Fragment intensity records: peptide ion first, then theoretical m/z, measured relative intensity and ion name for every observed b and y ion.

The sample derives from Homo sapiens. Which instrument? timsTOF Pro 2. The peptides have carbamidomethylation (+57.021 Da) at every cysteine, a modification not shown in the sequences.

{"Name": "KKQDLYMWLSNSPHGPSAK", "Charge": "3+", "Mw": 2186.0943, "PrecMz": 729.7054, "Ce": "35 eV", "productMz": [385.256, 402.235, 459.256, 491.241, 500.283, 547.279, 547.783, 596.315, 603.821, 613.367, 640.823, 647.337, 693.368, 704.358, 706.343, 747.874, 776.430, 780.400, 787.875, 864.930, 894.443, 907.471, 981.475, 985.483, 1093.550, 1094.559, 1206.634, 1280.638, 1293.666], "relInt": [676, 719, 309, 633, 259, 647, 661, 474, 999, 618, 877, 316, 424, 654, 388, 783, 316, 417, 388, 65, 453, 589, 496, 618, 295, 503, 331, 208, 647], "annotation": ["b3", "y4", "y5", "y10^2+", "b4", "b8^2+", "y11^2+", "y6", "b9^2+", "b5", "y12^2+", "b10^2+", "y7", "b11^2+", "y13^2+", "b12^2+", "b6", "y8", "y14^2+", "b14^2+", "y9", "b7", "y10", "b17^2+", "b8", "y11", "b9", "y12", "b10"]}

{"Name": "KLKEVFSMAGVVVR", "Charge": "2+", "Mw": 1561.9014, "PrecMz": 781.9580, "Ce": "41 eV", "productMz": [370.281, 529.346, 598.392, 600.383, 731.423, 745.461, 818.455, 832.493, 963.533, 965.524, 1064.592, 1091.592, 1190.660, 1193.635, 1434.814], "relInt": [770, 451, 319, 270, 583, 166, 354, 368, 222, 999, 305, 465, 222, 437, 250], "annotation": ["b3", "y5", "b5", "y6", "y7", "b6", "y8", "b7", "b8", "y9", "y10", "b10", "b11", "y11", "y13"]}

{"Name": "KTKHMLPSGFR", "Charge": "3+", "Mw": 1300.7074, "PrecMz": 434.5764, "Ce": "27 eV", "productMz": [248.156, 313.676, 379.209, 466.241, 472.742, 495.304, 563.294, 564.305, 587.313, 626.344, 676.378, 739.428, 807.418, 944.477], "relInt": [459, 347, 197, 247, 250, 496, 999, 128, 343, 215, 590, 265, 140, 265], "annotation": ["b4^2+", "b5^2+", "y3", "y4", "y8^2+", "b4", "y5", "b10^2+", "y10^2+", "b5", "y6", "b6", "y7", "y8"]}